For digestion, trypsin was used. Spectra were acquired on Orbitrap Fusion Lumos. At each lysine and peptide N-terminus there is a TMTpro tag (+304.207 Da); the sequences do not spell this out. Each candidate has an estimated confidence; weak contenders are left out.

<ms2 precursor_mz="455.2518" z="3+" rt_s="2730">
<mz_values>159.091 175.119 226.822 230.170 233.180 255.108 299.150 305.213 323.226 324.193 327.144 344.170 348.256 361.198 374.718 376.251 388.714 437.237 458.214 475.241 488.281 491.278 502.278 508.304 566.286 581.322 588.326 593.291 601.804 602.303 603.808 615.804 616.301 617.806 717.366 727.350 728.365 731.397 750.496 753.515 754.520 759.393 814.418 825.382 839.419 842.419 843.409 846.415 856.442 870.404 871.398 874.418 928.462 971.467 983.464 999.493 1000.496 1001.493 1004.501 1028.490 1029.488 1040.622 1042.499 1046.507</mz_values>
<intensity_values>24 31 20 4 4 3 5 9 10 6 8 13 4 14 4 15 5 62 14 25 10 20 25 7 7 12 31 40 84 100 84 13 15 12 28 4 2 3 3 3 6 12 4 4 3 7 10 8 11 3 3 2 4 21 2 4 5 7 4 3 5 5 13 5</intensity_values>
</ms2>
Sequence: ADRELNWR, 99%
PTMs: only the fixed ones
Molecular formula: C53[13C]7H95N17[15N]2O17
Calculated mass: 1362.7329 Da
Error: +0.5 ppm
Precursor neutral mass: 1362.734 Da
Order taken from the database: none
Fragment annotation:
m/z 159.091: immonium W
m/z 175.119: y1
m/z 305.213: whole tag
m/z 324.193: b3 2+
m/z 344.170: y2-NH3
m/z 348.256: a1
m/z 361.198: y2
m/z 376.251: b1
m/z 388.714: b4 2+
m/z 437.237: y6 2+
m/z 458.214: y3-NH3
m/z 475.241: y3
m/z 491.278: b2
m/z 502.278: b6 2+
m/z 588.326: y4
m/z 717.366: y5
m/z 759.393: b4-NH3
m/z 856.442: y6-NH3
m/z 971.467: y7-NH3